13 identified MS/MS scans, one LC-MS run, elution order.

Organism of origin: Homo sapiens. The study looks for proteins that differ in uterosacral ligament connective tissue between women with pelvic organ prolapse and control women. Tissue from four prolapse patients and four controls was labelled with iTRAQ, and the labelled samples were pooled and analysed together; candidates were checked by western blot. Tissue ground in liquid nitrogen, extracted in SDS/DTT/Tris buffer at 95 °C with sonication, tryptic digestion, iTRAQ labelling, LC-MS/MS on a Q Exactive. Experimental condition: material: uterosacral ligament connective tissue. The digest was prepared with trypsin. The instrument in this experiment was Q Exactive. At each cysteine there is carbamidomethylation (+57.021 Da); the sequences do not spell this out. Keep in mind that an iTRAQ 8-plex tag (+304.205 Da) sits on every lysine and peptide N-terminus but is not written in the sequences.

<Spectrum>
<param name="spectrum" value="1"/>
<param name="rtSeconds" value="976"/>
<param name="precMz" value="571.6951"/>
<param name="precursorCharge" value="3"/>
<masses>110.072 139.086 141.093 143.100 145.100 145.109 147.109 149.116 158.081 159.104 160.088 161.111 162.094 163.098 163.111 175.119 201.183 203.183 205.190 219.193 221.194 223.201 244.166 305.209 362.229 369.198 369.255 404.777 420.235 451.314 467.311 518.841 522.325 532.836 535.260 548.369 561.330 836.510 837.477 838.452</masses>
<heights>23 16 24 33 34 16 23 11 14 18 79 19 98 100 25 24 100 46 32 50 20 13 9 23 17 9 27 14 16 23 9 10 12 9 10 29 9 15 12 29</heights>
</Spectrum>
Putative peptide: KAAGGATPK, 0.90
Modifications: only the fixed ones | Precursor error: -4.6 ppm | Protein's organism: Homo sapiens | Stretches of unproven order: A3-A6
Peak assignments:
- b1++, 369.255
- b2++, 404.777
- y1, 451.314
- b6++, 532.836
- y2, 548.369

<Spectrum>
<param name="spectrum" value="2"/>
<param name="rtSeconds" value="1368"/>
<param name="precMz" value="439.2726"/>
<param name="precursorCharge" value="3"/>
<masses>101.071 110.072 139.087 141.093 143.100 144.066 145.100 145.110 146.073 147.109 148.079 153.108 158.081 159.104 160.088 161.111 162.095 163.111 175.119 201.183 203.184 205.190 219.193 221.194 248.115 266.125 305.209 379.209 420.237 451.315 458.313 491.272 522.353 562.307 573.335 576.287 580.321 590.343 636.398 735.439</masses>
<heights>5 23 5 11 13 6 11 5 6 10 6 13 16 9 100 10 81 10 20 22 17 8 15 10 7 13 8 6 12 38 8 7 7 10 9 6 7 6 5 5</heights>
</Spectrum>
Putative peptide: SSTITAK, 0.90
Modifications: only the fixed ones | Precursor error: -0.7 ppm | Protein's organism: Homo sapiens | Stretches of unproven order: S1-T3, I4-T5
Peak assignments:
- y1, 451.315
- y2, 522.353
- b3-H2O, 562.307
- b3, 580.321

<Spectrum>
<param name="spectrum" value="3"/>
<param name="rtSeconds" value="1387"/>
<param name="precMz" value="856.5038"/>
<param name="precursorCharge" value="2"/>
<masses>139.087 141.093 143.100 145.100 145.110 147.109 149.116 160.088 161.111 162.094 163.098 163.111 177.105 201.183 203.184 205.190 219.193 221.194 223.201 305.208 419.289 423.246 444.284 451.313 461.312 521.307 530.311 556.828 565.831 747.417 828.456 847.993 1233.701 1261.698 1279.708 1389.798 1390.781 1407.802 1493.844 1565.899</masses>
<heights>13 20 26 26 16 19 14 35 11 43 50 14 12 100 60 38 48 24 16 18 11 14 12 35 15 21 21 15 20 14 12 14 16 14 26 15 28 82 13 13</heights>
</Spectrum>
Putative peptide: RQQQLTAMK, 0.99
Modifications: only the fixed ones | Precursor error: -5.5 ppm | Stretches of unproven order: L5-T6
Peak assignments:
- b4++, 423.246
- y1, 451.313
- b1, 461.312
- b6-H2O++, 521.307
- b6++, 530.311
- b7-H2O++, 556.828
- b7++, 565.831
- b4-NH3, 828.456
- precursor-NH3++, 847.993
- a8, 1233.701
- b8, 1261.698

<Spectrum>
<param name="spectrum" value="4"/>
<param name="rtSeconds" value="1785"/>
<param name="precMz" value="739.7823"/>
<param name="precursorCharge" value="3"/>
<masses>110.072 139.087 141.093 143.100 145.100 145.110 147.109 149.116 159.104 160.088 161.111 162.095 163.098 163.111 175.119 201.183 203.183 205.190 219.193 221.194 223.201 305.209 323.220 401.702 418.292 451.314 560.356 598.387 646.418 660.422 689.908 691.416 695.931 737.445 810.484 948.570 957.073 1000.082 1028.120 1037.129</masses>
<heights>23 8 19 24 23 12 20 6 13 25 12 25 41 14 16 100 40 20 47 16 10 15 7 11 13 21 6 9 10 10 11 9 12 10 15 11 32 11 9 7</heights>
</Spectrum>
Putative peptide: KRPETVATQFK, 0.90
Modifications: only the fixed ones | Precursor error: -7.1 ppm | Protein's organism: Homo sapiens | Stretches of unproven order: K1-E4, T5-V6, T8-Q9
Peak assignments:
- tag ion, 305.209
- y1, 451.314
- b4++, 560.356
- y2, 598.387
- b6++, 660.422
- b7++, 695.931
- b8-H2O++, 737.445
- b9++, 810.484

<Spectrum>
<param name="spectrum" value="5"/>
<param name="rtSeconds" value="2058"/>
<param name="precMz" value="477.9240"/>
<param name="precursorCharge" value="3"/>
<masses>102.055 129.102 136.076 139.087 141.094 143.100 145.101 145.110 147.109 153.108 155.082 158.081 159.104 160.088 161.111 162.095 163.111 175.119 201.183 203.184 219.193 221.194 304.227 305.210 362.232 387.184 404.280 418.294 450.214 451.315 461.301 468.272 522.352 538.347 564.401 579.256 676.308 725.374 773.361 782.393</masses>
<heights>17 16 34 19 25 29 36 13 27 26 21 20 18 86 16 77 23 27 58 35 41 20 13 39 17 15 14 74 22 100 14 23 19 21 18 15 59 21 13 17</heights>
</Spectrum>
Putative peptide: IPGSPPESMGR, 0.99
Modifications: only the fixed ones | Precursor error: +0.5 ppm | Protein's organism: Homo sapiens | Stretches of unproven order: P2-S4, S8-G10
Peak assignments:
- Imm-E, 102.055
- y1, 175.119
- y7++, 387.184
- b1, 418.294
- y4, 450.214
- y5, 579.256
- y6, 676.308
- y7, 773.361

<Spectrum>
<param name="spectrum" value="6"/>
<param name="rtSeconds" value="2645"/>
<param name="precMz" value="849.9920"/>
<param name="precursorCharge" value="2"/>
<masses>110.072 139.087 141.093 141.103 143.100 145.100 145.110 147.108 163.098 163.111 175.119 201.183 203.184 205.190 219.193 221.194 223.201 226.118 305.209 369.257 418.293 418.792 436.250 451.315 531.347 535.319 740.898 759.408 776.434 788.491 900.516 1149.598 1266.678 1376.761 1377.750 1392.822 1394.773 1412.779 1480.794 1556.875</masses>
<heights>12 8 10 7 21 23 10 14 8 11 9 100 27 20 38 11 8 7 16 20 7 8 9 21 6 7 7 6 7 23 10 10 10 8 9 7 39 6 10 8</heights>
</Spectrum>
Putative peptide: WERPFEVK, 0.90
Modifications: only the fixed ones | Precursor error: -1.2 ppm | Protein's organism: Homo sapiens | Stretches of unproven order: W1-R3, P4-E6
Peak assignments:
- y1, 451.315
- b3-NH3, 759.408
- b3, 776.434
- b6, 1149.598

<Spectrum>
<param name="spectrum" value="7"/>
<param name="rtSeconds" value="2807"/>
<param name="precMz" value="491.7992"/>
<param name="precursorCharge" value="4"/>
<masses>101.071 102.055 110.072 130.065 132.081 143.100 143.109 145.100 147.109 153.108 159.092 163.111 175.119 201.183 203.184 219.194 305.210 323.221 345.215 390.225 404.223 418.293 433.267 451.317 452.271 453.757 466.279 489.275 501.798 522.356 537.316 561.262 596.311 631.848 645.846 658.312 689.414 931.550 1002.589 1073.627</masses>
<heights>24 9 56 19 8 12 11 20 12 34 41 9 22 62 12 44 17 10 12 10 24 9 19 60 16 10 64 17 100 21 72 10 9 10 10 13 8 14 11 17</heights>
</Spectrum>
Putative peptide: RVELEAALQQAK, 0.99
Modifications: only the fixed ones | Precursor error: +0.1 ppm | Protein's organism: Homo sapiens | Stretches of unproven order: R1-E3, L4-E5, L8-Q10
Peak assignments:
- Imm-Q, 101.071
- Imm-E, 102.055
- tag ion, 305.210
- b3++, 345.215
- y1, 451.317
- b5++, 466.279
- b6++, 501.798
- y2, 522.356
- b7++, 537.316
- b5, 931.550
- b6, 1002.589
- b7, 1073.627

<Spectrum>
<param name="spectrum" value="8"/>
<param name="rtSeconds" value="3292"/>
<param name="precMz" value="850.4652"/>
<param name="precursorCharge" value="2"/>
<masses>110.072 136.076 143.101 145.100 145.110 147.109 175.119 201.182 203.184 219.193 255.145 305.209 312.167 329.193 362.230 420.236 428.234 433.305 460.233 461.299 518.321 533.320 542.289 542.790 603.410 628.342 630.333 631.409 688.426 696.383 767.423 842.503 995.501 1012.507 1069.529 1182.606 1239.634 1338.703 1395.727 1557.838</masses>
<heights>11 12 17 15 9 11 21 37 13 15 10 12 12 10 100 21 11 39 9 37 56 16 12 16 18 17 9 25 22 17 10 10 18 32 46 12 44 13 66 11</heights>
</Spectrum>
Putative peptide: GVGLGPGPMGLMGPR, 0.99
Modifications: only the fixed ones | Precursor error: -3.4 ppm | Protein's organism: Homo sapiens | Stretches of unproven order: P6-G7, P8-M9, G10-L11, G13-P14
Peak assignments:
- y1, 175.119
- y2-NH3, 255.145
- y3-NH3, 312.167
- y3, 329.193
- b1, 362.230
- a2, 433.305
- y4, 460.233
- b2, 461.299
- b3, 518.321
- a4, 603.410
- y6, 630.333
- b4, 631.409
- b5, 688.426
- b7, 842.503
- y10, 1012.507
- y11, 1069.529
- y12, 1182.606
- y13, 1239.634
- y14, 1338.703

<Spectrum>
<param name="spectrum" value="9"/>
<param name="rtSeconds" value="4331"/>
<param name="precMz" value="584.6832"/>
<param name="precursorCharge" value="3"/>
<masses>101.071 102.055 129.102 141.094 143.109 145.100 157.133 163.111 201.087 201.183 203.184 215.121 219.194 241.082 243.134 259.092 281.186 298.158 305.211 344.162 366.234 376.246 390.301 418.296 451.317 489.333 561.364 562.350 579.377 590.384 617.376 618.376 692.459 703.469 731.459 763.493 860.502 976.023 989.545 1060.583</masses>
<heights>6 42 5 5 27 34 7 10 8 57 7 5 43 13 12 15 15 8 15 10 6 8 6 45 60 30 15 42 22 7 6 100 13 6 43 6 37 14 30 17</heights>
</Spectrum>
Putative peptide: LAELEEALQK, 0.99
Modifications: only the fixed ones | Precursor error: -0.7 ppm | Protein's organism: Homo sapiens | Stretches of unproven order: none
Peak assignments:
- Imm-Q, 101.071
- Imm-E, 102.055
- internal AE, 201.087
- internal EE-H2O, 241.082
- internal EL, 243.134
- internal EE, 259.092
- tag ion, 305.211
- a1, 390.301
- b1, 418.296
- y1, 451.317
- b2, 489.333
- y2-H2O, 561.364
- y2-NH3, 562.350
- y2, 579.377
- a3, 590.384
- b3, 618.376
- y3, 692.459
- a4, 703.469
- b4, 731.459
- y4, 763.493
- b5, 860.502
- b6, 989.545
- b7, 1060.583

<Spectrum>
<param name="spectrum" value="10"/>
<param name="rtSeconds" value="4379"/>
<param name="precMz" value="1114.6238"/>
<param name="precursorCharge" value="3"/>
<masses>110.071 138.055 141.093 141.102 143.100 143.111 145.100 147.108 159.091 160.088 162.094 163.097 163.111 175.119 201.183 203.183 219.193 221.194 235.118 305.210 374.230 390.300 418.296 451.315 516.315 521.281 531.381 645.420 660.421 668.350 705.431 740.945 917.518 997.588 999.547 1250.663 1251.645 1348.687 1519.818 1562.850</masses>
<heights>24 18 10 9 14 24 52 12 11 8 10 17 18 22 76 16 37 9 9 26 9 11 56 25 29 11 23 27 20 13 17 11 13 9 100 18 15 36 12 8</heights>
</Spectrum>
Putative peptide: LLEQEFADVIVKPHDPATVDEVLR, 0.90
Modifications: only the fixed ones | Precursor error: +0.1 ppm | Protein's organism: Homo sapiens | Stretches of unproven order: Q4-E5, F6-D8, V9-K12, H14-D15, P16-D20, E21-L23
Peak assignments:
- Imm-H, 110.071
- y1, 175.119
- internal PH, 235.118
- tag ion, 305.210
- a1, 390.300
- b1, 418.296
- y4, 516.315
- b2, 531.381
- b3, 660.421
- b5, 917.518
- b12++, 997.588
- y9, 999.547
- b8, 1250.663
- y11, 1251.645
- y12, 1348.687

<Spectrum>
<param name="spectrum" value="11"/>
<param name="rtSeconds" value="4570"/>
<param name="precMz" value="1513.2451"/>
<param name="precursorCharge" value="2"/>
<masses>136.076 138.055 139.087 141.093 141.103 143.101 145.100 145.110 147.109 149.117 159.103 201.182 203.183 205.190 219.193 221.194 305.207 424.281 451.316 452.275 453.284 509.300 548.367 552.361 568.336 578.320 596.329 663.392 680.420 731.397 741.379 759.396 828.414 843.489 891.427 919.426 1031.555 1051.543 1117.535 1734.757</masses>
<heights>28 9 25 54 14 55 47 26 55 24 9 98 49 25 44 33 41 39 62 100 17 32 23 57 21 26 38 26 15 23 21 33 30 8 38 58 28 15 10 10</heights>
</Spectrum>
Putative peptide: FGSYCPTTCGIADFLSTYQTK, 0.99
Modifications: only the fixed ones | Precursor error: -2.2 ppm | Protein's organism: Homo sapiens | Stretches of unproven order: P6-T7, T8-D13, F14-L15, S16-T17
Peak assignments:
- Imm-Y, 136.076
- a1, 424.281
- y1, 451.316
- b1, 452.275
- b2, 509.300
- y2, 552.361
- a3, 568.336
- b3-H2O, 578.320
- b3, 596.329
- y3-NH3, 663.392
- y3, 680.420
- a4, 731.397
- b4-H2O, 741.379
- b4, 759.396
- y4, 843.489
- a5, 891.427
- b5, 919.426
- y6, 1031.555
- b7, 1117.535
- b13, 1734.757

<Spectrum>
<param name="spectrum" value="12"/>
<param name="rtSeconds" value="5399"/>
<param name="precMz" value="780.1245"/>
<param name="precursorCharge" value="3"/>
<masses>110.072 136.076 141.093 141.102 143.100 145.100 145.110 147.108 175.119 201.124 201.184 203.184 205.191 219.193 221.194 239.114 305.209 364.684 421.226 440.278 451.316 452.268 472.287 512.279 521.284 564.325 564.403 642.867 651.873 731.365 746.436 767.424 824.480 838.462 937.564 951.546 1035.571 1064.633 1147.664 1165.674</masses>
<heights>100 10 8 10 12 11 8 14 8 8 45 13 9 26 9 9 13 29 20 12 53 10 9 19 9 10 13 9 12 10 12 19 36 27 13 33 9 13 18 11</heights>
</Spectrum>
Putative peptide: FSLDALITHVLPFEK, 0.99
Modifications: only the fixed ones | Precursor error: -1.8 ppm | Stretches of unproven order: F1-D4, P12-E14
Peak assignments:
- Imm-H, 110.072
- internal SL, 201.124
- internal TH, 239.114
- y1, 451.316
- b9-H2O++, 642.867
- b9++, 651.873
- b4, 767.424
- y4, 824.480
- b5, 838.462
- y5, 937.564
- b6, 951.546
- b7, 1064.633
- b8-H2O, 1147.664
- b8, 1165.674

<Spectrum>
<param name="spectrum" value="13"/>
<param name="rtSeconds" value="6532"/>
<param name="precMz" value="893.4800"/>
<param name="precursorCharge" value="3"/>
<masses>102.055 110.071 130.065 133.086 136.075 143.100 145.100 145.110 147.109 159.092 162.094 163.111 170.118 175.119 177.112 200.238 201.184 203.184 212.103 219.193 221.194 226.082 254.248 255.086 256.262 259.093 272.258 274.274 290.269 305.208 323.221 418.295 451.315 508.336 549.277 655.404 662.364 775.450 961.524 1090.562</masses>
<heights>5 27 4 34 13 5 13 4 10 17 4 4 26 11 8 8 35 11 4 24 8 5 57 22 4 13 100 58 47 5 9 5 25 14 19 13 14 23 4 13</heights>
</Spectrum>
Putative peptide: EDLIWELLNQAQEHFGK, 0.99
Modifications: only the fixed ones | Precursor error: -5.4 ppm | Protein's organism: Homo sapiens | Stretches of unproven order: E1-D2, L7-H14
Peak assignments:
- Imm-E, 102.055
- Imm-H, 110.071
- Imm-W, 159.092
- y1, 451.315
- y2, 508.336
- b2, 549.277
- y3, 655.404
- b3, 662.364
- b4, 775.450
- b5, 961.524
- b6, 1090.562